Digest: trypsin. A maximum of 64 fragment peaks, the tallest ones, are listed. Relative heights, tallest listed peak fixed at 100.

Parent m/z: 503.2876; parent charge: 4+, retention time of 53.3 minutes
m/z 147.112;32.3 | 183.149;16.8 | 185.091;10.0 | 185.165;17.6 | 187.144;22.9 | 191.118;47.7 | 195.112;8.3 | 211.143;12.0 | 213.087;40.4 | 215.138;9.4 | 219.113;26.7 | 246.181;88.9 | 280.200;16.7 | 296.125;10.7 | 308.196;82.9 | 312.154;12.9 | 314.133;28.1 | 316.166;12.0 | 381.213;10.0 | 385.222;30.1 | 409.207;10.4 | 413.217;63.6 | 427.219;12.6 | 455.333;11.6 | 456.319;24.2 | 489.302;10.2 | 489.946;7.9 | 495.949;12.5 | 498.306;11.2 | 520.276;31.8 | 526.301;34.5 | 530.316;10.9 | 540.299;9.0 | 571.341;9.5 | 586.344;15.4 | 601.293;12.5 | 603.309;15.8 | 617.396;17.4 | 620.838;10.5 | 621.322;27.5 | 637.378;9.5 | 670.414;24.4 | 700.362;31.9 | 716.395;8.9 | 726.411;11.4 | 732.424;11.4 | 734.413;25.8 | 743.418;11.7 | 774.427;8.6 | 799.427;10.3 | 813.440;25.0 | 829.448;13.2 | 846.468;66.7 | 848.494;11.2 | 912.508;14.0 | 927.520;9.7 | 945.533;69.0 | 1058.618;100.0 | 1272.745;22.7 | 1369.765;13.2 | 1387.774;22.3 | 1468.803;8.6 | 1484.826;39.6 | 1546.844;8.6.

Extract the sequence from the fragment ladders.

Since the precursor at m/z 503.2876 has charge 4+, its neutral mass is 2009.121 Da.

Reading the y ions from the C-terminus, with water plus a proton (19.018) as the start:
y1 147.112: +128.094 = K
y2 246.181: +99.069 = V
y4 489.302: +243.121 = a gap that could be D + K, or R + S
y5 617.396: +128.094 = K
y6 732.424: +115.028 = D
y7 846.468: +114.044 = N
y8 945.533: +99.065 = V
y9 1058.618: +113.085 = L/I
y11 1272.745: +214.127 = a gap that could be L/I + T
y12 1387.774: +115.029 = D
y13 1484.826: +97.052 = P
Last y ion to whole peptide (MH+): 525.30 = an unassigned stretch

b series from the N-terminal end, starting value H+ (1.007):
b2 219.113: +218.106 = a gap that could be A + F
b3 316.166: +97.053 = P
b4 413.217: +97.051 = P
b5 526.301: +113.084 = L/I

What the steps support is {218.106}PPLPD{214.127}LVNDK{243.121}VK; they leave the rest open. L stands for leucine or isoleucine, which have the same mass.

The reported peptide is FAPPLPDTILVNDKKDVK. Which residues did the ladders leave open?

- FA: calculated 218.106, observed 218.106
- TI: calculated 214.132, observed 214.127
- KD: calculated 243.122, observed 243.121
Peptide mass: 2009.120 Da (calculated).

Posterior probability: 0.99
Fragment assignments: 147.112 y1, 183.149 int. PL-CO, 185.091 int. PD-CO, 187.144 int. TI-CO, 191.118 a2, 195.112 int. PP, 211.143 int. PL, 213.087 int. PD, 215.138 int. TI, 219.113 b2, 246.181 y2, 296.125 int. PDT-H2O, 308.196 int. PPL, 314.133 int. PDT, 316.166 b3, 385.222 a4, 413.217 b4, 427.219 int. LPDT, 489.302 y4, 498.306 a5, 520.276 int. PPLPD, 526.301 b5, 540.299 int. PDTIL, 617.396 y5, 621.322 int. PPLPDT, 732.424 y6, 846.468 y7, 927.520 y8-H2O, 945.533 y8, 1058.618 y9, 1272.745 y11, 1369.765 y12-H2O, 1387.774 y12, 1484.826 y13
Probably co-isolated: LKELQNIVDPVLK (3+), giving 456.319 y4, 571.341 y5, 670.414 y6, 726.411 b6